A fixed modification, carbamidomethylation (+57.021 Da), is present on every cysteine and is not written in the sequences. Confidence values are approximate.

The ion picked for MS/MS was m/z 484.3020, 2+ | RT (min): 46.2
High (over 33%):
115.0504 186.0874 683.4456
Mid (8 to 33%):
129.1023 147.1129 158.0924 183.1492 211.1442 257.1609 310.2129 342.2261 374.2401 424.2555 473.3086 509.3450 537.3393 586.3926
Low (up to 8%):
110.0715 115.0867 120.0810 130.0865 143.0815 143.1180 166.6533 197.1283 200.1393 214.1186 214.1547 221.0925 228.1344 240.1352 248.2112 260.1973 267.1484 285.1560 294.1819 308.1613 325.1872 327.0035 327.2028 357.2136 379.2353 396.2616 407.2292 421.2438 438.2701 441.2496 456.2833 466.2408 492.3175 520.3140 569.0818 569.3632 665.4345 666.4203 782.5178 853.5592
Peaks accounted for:
- 147.1129: y1+
- 260.1973: y2+
- 374.2401: y3+
- 473.3086: y4+
- 586.3926: y5+
- 683.4456: y6+
- 342.2261: y6++
- 782.5178: y7+
- 853.5592: y8+
- 115.0504: b1+
- 186.0874: b2+
- 285.1560: b3+
- 129.1023: y1-H2O+
- 130.0865: y1-NH3+
- 357.2136: y3-NH3+
- 456.2833: y4-NH3+
- 569.3632: y5-NH3+
- 666.4203: y6-NH3+
- 267.1484: b3-H2O+
- 158.0924: a2+
- 257.1609: a3+
- 183.1492: internal PI-CO
- 197.1283: internal VP
- 200.1393: internal NL-CO
- 211.1442: internal PI
- 214.1186: internal VN
- 228.1344: internal NL
- 310.2129: internal VPI
- 327.2028: internal IVN
- 424.2555: internal PIVN
- 537.3393: internal PIVNL
Best hit: [Carbamyl]-AAVPIVNLK, probability 0.99
PTMs: carbamylation on the N-terminus
Chemical formula: C44H78N12O12
Theoretical neutral mass: 966.5862 Da
Error: +3.3 ppm
Cleavages seen: 8 of 8
Neutral mass: 966.589 Da
Residues whose order the peaks leave open: none

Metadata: The sample derives from Homo sapiens. Experimental condition: clinical group: histologically normal; time: adult; material: kidney; extract: basic reversed-phase peptide fractionation; method: basic reversed-phase fractionation, LTQ Orbitrap Velos; fraction: 17. Proteolytic enzyme: trypsin. The data were collected using HCD fragmentation.